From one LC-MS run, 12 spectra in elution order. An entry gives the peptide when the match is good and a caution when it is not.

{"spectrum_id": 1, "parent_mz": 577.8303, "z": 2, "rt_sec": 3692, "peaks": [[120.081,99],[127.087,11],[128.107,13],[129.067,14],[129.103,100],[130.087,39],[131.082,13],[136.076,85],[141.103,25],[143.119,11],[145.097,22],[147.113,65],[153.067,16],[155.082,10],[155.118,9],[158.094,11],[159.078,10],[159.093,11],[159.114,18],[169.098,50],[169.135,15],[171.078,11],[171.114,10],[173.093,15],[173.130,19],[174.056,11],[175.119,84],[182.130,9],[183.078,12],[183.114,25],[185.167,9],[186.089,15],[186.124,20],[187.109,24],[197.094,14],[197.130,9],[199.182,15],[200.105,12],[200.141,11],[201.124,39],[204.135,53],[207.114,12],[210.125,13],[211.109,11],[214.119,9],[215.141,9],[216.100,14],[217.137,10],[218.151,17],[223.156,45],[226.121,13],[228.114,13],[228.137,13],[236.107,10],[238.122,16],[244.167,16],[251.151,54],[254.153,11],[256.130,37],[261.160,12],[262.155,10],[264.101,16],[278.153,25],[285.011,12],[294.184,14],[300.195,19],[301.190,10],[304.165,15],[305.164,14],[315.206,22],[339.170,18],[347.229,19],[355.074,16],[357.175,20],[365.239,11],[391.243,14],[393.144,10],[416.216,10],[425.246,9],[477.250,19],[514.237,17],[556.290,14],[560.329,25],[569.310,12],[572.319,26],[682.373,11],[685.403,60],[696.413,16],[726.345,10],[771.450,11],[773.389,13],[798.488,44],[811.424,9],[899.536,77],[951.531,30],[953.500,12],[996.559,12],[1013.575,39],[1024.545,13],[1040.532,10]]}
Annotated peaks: 129.103 y1-H2O | 130.087 y1-NH3 | 147.113 y1 | 186.124 y2-H2O | 187.109 y2-NH3 | 204.135 y2 | 228.137 a2 | 238.122 b2-H2O | 256.130 b2 | 339.170 b3-H2O | 357.175 b3 | 416.216 y4 | 572.319 y5 | 685.403 y6 | 798.488 y7 | 899.536 y8 | 951.531 b8 | 996.559 y9-NH3 | 1013.575 y9
Call: [+42.0106]-VNTLIRPDGK
Probability: 0.90
Could also be: none close
Mods: acetylation on the N-terminus
Matched intensity: 33%
Bond coverage: 8 of 9
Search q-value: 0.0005
Stretches of unproven order: P7-D8

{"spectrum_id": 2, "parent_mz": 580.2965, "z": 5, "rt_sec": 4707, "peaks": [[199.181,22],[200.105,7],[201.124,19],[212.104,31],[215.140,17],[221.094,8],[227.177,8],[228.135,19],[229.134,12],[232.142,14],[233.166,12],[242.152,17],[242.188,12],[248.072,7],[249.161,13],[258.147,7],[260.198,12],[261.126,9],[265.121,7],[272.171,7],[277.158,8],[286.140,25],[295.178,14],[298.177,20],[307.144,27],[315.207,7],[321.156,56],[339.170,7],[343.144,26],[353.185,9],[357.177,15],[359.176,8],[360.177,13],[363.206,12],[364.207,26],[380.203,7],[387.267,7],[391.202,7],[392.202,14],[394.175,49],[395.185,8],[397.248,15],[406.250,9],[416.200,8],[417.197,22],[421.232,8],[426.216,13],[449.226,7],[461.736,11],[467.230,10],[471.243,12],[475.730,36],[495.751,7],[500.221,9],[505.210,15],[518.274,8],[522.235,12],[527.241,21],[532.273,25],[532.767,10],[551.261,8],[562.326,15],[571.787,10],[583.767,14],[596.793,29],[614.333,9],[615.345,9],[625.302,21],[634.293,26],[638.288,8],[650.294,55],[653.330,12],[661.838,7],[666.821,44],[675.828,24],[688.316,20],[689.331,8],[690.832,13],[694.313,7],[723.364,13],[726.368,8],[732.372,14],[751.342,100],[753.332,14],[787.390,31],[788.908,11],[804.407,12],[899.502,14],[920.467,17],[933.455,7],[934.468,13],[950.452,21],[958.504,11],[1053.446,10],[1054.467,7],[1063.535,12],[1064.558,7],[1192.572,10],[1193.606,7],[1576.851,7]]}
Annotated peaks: 307.144 y2 | 343.144 int PNM | 394.175 y3 | 417.197 b11+++ | 471.243 int KPNM | 475.730 b8++ | 505.210 y4-NH3 | 522.235 y4 | 532.273 b9++ | 551.261 b5 | 596.793 b10++ | 625.302 b11++ | 650.294 y6 | 666.821 b12-H2O++ | 675.828 b12++ | 688.316 b6 | 723.364 b13-H2O++ | 732.372 b13++ | 751.342 y7 | 787.390 b7 | 788.908 b14++ | 950.452 b8 | 958.504 b17++ | 1063.535 b9 | 1064.558 b19-H2O++ | 1192.572 b10
Call: ALNDHHVYLEGTLLKPNMVTAGQSC[+57.0215]K selected as M+1
Probability: 0.98
Could also be: none close
Mods: carbamidomethylation on C25
Matched intensity: 42%
Bond coverage: 16 of 25
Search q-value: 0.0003
Stretches of unproven order: A1-H5, K15-N17, M18-V19, A21-G22, C25-K26

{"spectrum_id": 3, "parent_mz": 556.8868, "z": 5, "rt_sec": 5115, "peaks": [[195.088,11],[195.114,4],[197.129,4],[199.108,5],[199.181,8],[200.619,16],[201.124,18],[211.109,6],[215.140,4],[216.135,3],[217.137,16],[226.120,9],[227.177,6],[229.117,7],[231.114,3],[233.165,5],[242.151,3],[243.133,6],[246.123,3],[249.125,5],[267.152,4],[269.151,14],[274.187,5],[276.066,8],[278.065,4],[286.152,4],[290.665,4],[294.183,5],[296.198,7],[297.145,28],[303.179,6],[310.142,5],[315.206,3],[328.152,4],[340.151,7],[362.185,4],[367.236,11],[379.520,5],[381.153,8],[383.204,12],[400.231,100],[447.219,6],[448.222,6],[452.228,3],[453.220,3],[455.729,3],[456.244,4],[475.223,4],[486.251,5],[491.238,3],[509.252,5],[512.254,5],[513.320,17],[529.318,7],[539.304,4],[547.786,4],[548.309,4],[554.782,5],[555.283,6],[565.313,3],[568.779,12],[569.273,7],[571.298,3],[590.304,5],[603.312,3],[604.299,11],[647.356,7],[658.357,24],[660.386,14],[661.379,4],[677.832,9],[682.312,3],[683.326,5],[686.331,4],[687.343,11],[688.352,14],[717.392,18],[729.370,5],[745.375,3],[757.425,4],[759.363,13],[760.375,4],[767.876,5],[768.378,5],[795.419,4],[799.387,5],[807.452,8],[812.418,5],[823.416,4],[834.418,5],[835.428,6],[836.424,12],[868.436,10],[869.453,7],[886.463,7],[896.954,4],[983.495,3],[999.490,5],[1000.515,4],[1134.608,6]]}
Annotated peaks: 195.088 b2 | 200.619 y3++ | 246.123 b5-H2O++ | 286.152 y2-NH3 | 303.179 y2 | 310.142 int PTE-H2O | 328.152 int PTE | 379.520 b10+++ | 381.153 b4 | 383.204 y3-NH3 | 400.231 y3 | 452.228 b12+++ | 456.244 int KPTE | 475.223 int PTEF | 491.238 b5-H2O | 509.252 b5 | 513.320 y4 | 568.779 b10++ | 590.304 b6-H2O | 604.299 b11++ | 660.386 y5 | 677.832 b12++ | 759.363 b13++ | 807.452 y6 | 823.416 b14++ | 836.424 b8 | 999.490 b9 | 1134.608 y9
Call: HGADKVEVYHAFYKPTEFFIPQR selected as M+1
Probability: 0.99
Could also be: none close
Mods: none
Matched intensity: 40%
Bond coverage: 15 of 22
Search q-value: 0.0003
Stretches of unproven order: H1-G2, A3-D4, V6-V8, P15-E17, Q22-R23

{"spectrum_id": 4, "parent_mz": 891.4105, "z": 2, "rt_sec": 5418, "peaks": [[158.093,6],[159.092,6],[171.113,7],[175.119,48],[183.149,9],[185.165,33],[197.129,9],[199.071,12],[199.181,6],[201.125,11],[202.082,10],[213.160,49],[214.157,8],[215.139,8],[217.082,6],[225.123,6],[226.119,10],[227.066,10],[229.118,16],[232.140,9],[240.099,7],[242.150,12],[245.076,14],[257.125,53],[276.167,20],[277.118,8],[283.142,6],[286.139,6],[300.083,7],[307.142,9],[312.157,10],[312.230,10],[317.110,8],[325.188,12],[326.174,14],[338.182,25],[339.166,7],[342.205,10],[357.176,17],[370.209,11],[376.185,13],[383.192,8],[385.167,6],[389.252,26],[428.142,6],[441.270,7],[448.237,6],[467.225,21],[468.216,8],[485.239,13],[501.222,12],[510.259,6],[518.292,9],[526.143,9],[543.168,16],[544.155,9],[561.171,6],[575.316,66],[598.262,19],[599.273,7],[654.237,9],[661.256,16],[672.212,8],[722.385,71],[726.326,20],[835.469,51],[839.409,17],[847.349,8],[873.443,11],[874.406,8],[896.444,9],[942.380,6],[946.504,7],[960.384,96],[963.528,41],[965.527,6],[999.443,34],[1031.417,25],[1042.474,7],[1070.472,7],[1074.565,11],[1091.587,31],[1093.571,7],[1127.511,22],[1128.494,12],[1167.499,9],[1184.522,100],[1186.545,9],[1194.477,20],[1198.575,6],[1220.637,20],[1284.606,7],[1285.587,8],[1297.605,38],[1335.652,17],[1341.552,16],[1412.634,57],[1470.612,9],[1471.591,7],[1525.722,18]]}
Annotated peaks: 159.092 immonium W | 185.165 a2 | 213.160 b2 | 307.142 y2 | 312.230 b3 | 441.270 b4 | 501.222 y4 | 661.256 y5 | 960.384 y7 | 1031.417 y8 | 1194.477 y9 | 1341.552 y10 | 1470.612 y11
Call: VLVEFYAPW[+15.9949]C[+57.0215]GHC[+57.0215]K
Probability: 0.45
Could also be: VLVEFYAP[+15.9949]WC[+57.0215]GHC[+57.0215]K (confidence 0.30)

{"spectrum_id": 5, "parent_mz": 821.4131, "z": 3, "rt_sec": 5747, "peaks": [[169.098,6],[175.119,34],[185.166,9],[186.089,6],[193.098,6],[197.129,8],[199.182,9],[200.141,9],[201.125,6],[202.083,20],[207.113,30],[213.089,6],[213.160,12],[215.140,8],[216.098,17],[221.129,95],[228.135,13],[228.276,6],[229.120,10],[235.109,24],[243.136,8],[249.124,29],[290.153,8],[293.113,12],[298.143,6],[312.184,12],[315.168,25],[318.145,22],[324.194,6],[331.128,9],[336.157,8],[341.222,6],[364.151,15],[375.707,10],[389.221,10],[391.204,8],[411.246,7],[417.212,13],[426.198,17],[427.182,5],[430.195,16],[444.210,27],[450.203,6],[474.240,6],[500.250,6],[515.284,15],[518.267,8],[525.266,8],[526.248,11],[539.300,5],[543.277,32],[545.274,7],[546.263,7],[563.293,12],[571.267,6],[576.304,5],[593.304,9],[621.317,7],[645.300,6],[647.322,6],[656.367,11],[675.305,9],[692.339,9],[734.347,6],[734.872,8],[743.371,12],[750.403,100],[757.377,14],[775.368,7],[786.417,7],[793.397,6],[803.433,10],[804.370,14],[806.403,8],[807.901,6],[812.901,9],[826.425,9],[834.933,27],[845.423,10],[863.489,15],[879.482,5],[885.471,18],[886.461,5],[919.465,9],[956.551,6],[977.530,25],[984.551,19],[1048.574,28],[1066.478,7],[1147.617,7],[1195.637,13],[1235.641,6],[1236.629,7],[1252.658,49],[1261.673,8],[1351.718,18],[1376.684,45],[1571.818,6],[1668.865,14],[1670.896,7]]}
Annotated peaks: 175.119 y1 | 186.089 int AN | 200.141 int NL-CO | 202.083 int SN | 207.113 int FS-CO | 215.140 int LE-CO | 221.129 a2 | 228.135 int NL | 235.109 int FS | 243.136 int LE | 249.124 b2 | 312.184 y2 | 315.168 int SNL | 318.145 b3-H2O | 336.157 b3 | 375.707 y6++ | 411.246 y3 | 417.212 int PGYV | 444.210 int SNLE | 450.203 b4 | 474.240 int PGYVG | 539.300 y4 | 545.274 b5-H2O | 546.263 b5-NH3 | 563.293 b5 | 675.305 b6-NH3 | 750.403 y6 | 775.368 b7-H2O | 786.417 y14++ | 826.425 y15-NH3++ | 834.933 y15++ | 863.489 y7 | 885.471 y16++ | 977.530 y8 | 1048.574 y9 | 1195.637 y10 | 1235.641 y11-NH3 | 1252.658 y11 | 1351.718 y12 | 1571.818 y14 | 1668.865 y15
Call: TFSNLETPGYVGFANLPNQVHR selected as M+1
Probability: 0.99
Could also be: none close
Mods: none
Matched intensity: 58%
Bond coverage: 18 of 21
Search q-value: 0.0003
Stretches of unproven order: T1-F2, G9-Y10, P17-N18

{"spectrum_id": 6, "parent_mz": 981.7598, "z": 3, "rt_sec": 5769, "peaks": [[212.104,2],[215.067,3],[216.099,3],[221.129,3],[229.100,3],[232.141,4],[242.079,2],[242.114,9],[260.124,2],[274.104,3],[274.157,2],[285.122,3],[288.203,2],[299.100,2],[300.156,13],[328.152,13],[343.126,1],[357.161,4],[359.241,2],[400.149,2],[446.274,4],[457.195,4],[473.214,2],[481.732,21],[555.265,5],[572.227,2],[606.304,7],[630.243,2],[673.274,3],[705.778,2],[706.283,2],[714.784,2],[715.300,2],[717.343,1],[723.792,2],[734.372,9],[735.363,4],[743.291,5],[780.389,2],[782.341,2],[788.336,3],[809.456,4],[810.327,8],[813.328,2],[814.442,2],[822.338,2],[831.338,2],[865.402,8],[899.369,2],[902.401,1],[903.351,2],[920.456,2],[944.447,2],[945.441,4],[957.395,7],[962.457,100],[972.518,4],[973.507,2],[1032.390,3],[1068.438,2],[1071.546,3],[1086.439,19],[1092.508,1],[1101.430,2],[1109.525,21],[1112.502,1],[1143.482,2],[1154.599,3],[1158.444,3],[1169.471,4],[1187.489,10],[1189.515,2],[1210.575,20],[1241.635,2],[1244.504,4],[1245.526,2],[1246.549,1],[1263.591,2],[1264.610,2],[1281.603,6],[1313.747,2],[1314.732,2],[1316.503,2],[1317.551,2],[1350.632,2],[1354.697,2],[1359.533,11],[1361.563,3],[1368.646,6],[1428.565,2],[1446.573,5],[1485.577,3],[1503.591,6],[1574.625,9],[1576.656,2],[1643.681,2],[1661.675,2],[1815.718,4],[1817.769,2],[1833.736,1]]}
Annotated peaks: 216.099 int SGA | 229.100 int PM | 242.114 int SAT-H2O | 260.124 int SAT | 274.104 int TGD | 288.203 y2 | 357.161 int PMQ | 359.241 y3 | 446.274 y4 | 473.214 y8-NH3++ | 481.732 y8++ | 555.265 y9++ | 606.304 y5 | 717.343 y6-NH3 | 734.372 y6 | 865.402 y7 | 944.447 y8-H2O | 945.441 y8-NH3 | 962.457 y8 | 1092.508 y9-NH3 | 1109.525 y9 | 1169.471 b22++ | 1210.575 y10 | 1263.591 y11-H2O | 1281.603 y11 | 1350.632 y12-H2O | 1368.646 y12
Call: [+43.0058]-GDIEDTHFETGDSGASATFPMQC[+57.0215]SALR
Probability: 0.35
Could also be: none close

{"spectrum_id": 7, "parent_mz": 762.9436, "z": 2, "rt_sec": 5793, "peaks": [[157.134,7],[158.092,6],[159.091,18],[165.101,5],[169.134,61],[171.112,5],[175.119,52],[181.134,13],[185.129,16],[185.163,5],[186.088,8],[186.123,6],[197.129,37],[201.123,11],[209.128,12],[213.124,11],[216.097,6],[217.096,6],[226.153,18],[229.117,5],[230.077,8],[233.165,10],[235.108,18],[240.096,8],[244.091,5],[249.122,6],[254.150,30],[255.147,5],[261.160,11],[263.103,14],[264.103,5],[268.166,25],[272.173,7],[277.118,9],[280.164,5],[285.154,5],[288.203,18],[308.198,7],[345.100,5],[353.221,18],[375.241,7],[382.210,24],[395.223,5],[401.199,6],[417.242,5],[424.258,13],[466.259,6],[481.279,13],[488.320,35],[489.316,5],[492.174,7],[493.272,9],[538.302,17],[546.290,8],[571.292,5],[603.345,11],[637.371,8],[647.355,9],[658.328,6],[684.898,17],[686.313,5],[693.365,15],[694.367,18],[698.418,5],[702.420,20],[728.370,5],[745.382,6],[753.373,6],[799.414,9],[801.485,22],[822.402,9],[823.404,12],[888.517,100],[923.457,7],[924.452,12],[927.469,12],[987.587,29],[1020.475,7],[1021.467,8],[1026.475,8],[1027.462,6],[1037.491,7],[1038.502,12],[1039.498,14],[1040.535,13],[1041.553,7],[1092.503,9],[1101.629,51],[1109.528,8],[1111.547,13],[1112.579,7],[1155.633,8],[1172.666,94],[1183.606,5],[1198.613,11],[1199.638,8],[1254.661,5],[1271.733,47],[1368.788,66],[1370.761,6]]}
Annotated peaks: 158.092 y1-NH3 | 169.134 int PV-CO | 171.112 int VA | 175.119 y1 | 186.088 int AN | 197.129 int PV | 201.123 int TV | 226.153 a2 | 229.117 int DL | 254.150 b2 | 268.166 int PVA | 285.154 int VAN | 353.221 b3 | 382.210 int PVAN | 424.258 b4 | 481.279 int PVANV | 488.320 y4 | 538.302 b5 | 603.345 y5 | 637.371 b6 | 684.898 y13++ | 702.420 y6 | 801.485 y7 | 888.517 y8 | 987.587 y9 | 1101.629 y10 | 1155.633 y11-NH3 | 1172.666 y11 | 1271.733 y12 | 1368.788 y13
Call: [+57.0215]-VPVANVSVVDLTVR
Probability: 0.85
Could also be: none close
Mods: carbamidomethylation on the N-terminus
Matched intensity: 59%
Bond coverage: 11 of 13
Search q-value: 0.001
Stretches of unproven order: L11-V13

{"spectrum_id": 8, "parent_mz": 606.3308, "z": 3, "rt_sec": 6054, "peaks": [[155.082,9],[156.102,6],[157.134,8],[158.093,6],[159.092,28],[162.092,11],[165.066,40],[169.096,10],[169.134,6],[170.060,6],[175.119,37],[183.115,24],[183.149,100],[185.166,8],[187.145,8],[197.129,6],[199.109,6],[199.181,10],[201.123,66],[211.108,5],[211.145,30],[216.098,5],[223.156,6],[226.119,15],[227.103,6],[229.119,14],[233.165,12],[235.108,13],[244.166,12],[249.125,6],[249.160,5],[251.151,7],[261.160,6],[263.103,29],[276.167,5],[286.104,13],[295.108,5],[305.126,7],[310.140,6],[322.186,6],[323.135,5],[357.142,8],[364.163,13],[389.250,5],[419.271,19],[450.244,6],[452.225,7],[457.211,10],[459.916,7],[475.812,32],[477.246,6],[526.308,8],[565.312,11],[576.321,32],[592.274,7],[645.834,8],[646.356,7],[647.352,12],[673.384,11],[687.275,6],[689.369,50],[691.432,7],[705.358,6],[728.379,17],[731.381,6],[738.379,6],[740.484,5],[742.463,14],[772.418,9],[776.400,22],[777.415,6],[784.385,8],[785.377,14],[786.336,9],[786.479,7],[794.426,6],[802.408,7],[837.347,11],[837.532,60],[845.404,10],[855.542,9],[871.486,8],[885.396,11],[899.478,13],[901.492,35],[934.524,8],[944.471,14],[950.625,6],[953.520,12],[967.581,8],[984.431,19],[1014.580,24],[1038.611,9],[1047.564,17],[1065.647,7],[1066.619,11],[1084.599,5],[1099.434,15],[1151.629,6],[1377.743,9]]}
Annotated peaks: 158.093 y1-NH3 | 175.119 y1 | 201.123 a2 | 211.108 b2-H2O | 229.119 b2 | 276.167 y2 | 364.163 int PEH | 389.250 y3 | 477.246 int IPEH | 526.308 y4 | 576.321 y9++ | 592.274 int PEHID | 645.834 b11++ | 647.352 b6-H2O | 673.384 y5 | 689.369 y11++ | 705.358 b12-H2O++ | 784.385 b7-H2O | 794.426 y13++ | 802.408 b7 | 901.492 y7 | 1014.580 y8 | 1151.629 y9 | 1377.743 y11
Call: EVPIPEHIDIFHLTR selected as M+1
Probability: 0.99
Could also be: none close
Mods: none
Matched intensity: 29%
Bond coverage: 10 of 14
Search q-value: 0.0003
Stretches of unproven order: E1-V2, P3-I4, P5-E6, D9-I10

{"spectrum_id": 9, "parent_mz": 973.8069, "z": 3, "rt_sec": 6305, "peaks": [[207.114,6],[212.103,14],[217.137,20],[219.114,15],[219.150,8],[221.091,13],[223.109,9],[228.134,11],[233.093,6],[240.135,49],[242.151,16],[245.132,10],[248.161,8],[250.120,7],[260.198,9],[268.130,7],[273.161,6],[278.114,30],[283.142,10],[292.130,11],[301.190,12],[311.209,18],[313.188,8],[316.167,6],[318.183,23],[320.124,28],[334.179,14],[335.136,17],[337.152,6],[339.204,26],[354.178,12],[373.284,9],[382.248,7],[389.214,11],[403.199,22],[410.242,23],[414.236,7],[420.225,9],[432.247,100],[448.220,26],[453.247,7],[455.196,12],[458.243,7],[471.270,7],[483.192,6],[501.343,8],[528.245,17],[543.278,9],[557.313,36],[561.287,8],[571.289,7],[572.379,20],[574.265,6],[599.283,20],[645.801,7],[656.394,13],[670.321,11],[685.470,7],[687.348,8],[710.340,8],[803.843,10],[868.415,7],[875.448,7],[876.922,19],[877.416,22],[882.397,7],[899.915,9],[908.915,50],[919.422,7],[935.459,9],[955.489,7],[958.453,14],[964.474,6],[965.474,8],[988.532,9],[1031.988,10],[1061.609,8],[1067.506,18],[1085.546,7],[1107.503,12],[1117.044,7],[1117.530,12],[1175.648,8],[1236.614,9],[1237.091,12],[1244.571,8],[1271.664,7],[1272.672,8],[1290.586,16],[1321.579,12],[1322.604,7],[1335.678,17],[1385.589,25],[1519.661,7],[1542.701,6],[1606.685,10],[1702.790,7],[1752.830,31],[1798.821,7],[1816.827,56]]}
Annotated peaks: 240.135 int PAA | 242.151 int AAV | 248.161 y2 | 283.142 int NPA | 313.188 int AAVA | 316.167 b3-H2O | 318.183 int VAF | 334.179 b3 | 335.136 int GYN | 339.204 int PAAV | 354.178 int NPAA | 410.242 int PAAVA | 414.236 y4-H2O | 420.225 a4 | 432.247 y4 | 448.220 b4 | 528.245 b5-NH3 | 543.278 y5-H2O | 557.313 int PAAVAF | 561.287 y5 | 599.283 b6-NH3 | 670.321 b7-NH3 | 687.348 b7 | 803.843 y14++ | 876.922 y16-CH4SO++ | 877.416 y16-CH4SO++ M+1 | 899.915 y16-H2O++ | 908.915 y16++ | 935.459 y8 | 958.453 y17++ | 1031.988 y18++ | 1067.506 y19++ | 1107.503 y10 | 1117.044 y20++ | 1236.614 y23++ | 1244.571 y11 | 1519.661 y13 | 1606.685 y14 | 1752.830 y16-CH4SO | 1798.821 y16-H2O | 1816.827 y16
Call: IGYNPAAVAFVPISGW[+31.9898]HGDNM[+15.9949]LEPSTK
Probability: 0.85
Could also be: none close
Mods: dioxidation on W16 and oxidation on M21
Matched intensity: 55%
Bond coverage: 15 of 26
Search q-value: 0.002
Stretches of unproven order: I1-Y3, P5-A7, P12-I13, G15-W16, G18-D19, N20-L22, P24-S25, T26-K27

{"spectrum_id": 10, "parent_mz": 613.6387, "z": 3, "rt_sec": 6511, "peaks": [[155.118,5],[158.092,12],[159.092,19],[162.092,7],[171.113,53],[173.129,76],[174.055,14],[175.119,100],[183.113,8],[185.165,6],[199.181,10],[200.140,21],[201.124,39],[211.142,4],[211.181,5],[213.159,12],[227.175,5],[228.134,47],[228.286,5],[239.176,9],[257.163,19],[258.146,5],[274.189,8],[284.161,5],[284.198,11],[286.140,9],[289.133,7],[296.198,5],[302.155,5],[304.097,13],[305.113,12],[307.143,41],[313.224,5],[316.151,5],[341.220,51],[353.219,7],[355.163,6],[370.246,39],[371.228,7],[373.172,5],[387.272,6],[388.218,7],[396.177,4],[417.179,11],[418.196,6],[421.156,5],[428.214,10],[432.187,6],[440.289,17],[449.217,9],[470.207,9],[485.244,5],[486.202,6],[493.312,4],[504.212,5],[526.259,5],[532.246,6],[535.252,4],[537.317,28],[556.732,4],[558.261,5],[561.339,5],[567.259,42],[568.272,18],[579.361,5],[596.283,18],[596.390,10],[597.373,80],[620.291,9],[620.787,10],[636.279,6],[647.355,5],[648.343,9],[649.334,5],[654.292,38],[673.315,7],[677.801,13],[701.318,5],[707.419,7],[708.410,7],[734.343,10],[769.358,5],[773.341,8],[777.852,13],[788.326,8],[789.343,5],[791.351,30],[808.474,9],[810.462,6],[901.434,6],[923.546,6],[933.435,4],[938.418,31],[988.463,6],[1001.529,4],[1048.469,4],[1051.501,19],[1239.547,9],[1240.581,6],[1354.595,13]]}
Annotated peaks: 171.113 b2 | 284.198 b3 | 286.140 int LDG | 289.133 y2-H2O | 302.155 int GML | 304.097 int DGM | 307.143 y2 | 316.151 int SLD | 353.219 b4-H2O | 371.228 b4 | 373.172 int SLDG | 396.177 y6++ | 417.179 int LDGM | 421.156 int PYC[+57.0215] | 470.207 y3 | 526.259 y8++ | 567.259 y4 | 620.291 y10++ | 620.787 y10++ M+1 | 636.279 y5-H2O | 654.292 y5 | 677.801 y11++ | 734.343 y12++ | 773.341 y6-H2O | 777.852 y13++ | 791.351 y6 | 938.418 y7 | 1051.501 y8 | 1354.595 y11
Call: GLLSLDGMLFHSPYC[+57.0215]K selected as M+1
Probability: 0.99
Could also be: none close
Mods: carbamidomethylation on C15
Matched intensity: 32%
Bond coverage: 12 of 15
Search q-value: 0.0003
Stretches of unproven order: G1-L2, G7-M8, C15-K16

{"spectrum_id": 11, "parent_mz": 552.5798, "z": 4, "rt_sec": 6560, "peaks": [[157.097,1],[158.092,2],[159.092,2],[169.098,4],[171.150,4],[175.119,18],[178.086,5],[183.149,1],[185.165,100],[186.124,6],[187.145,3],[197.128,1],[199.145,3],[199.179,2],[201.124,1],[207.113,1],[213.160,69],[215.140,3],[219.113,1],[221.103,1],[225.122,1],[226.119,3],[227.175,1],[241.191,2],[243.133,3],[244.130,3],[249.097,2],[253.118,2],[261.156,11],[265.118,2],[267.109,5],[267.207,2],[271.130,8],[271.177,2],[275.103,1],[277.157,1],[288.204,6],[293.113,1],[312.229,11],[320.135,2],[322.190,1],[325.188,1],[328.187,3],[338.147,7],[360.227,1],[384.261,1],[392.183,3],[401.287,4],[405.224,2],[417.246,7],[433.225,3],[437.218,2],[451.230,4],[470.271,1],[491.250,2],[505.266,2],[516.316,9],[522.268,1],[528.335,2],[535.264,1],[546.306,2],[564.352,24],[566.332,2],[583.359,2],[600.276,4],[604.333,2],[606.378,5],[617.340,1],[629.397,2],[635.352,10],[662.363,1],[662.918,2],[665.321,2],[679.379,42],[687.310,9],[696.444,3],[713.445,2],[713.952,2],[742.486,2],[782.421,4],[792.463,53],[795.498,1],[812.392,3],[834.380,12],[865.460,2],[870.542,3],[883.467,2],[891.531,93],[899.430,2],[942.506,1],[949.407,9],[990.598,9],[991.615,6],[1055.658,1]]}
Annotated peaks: 226.119 b4++ | 244.130 y2-NH3 | 249.097 b2-H2O | 261.156 y2 | 267.109 b2 | 320.135 b3-H2O | 338.147 b3 | 360.227 y3 | 417.246 y4 | 433.225 b4-H2O | 451.230 b4 | 516.316 y5 | 528.335 y9++ | 546.306 b5-H2O | 606.378 y11++ | 617.340 b6-H2O | 629.397 y6 | 635.352 b6 | 662.918 y12++ | 713.445 y13++ | 713.952 y13++ M+1 | 742.486 y7 | 782.421 b7 | 865.460 b8-H2O | 870.542 y8 | 883.467 b8 | 1055.658 y9
Call: EHALLAFTLGVK[+57.0215]QLIVGVNK
Probability: 0.40
Could also be: none close

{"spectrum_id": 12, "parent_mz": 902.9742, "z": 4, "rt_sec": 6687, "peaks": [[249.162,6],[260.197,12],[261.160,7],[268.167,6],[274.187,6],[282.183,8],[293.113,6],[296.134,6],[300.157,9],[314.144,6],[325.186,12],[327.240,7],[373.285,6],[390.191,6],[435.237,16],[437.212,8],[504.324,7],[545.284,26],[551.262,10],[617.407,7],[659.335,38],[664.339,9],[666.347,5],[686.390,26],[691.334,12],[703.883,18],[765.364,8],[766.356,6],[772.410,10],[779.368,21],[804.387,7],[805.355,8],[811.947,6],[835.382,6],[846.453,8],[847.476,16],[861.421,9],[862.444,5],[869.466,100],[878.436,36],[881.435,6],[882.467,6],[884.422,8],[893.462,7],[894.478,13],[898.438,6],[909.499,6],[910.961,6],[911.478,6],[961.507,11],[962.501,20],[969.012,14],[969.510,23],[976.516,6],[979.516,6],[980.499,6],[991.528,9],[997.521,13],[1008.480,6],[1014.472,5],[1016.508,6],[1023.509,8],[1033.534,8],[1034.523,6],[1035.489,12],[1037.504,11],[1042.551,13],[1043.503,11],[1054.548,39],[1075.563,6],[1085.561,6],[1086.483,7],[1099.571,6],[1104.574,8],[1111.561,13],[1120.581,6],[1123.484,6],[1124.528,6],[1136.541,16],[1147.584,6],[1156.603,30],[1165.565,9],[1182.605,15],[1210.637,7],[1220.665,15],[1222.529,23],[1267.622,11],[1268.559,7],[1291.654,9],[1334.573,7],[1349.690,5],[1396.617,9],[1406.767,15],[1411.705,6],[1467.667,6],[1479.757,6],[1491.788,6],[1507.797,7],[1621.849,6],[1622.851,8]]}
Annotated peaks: 314.144 int QGQ | 325.186 int PIN | 435.237 y7++ | 545.284 y4 | 659.335 y5 | 691.334 b7 | 772.410 y6 | 869.466 y7 | 893.462 y15++ | 911.478 b18++ | 969.012 b19++ | 969.510 b19++ M+1 | 979.516 y8-H2O | 980.499 y8-NH3 | 997.521 y8 | 1016.508 b10 | 1033.534 b20-H2O++ | 1037.504 y9-NH3 | 1042.551 b20++ | 1054.548 y9 | 1147.584 b22-H2O++ | 1156.603 b22++ | 1165.565 y10-NH3 | 1182.605 y10 | 1491.788 b15-NH3
Call: VFN[+0.9840]GSGKPIDKGPPILAEDFLDIQGQPINPWSR selected as M+2
Probability: 0.90
Could also be: none close
Mods: deamidation on N3
Matched intensity: 39%
Bond coverage: 13 of 32
Stretches of unproven order: V1-K7, P8-D10, K11-E18, L21-D22, P30-R33

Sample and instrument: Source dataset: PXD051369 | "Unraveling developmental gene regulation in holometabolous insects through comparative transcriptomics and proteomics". Taxon: Bombyx mori. Sample details: material: whole animal; time: egg, freshly laid (white); stage: egg. Proteins were digested with trypsin. Fragmentation: HCD; instrument: Orbitrap Exploris 480.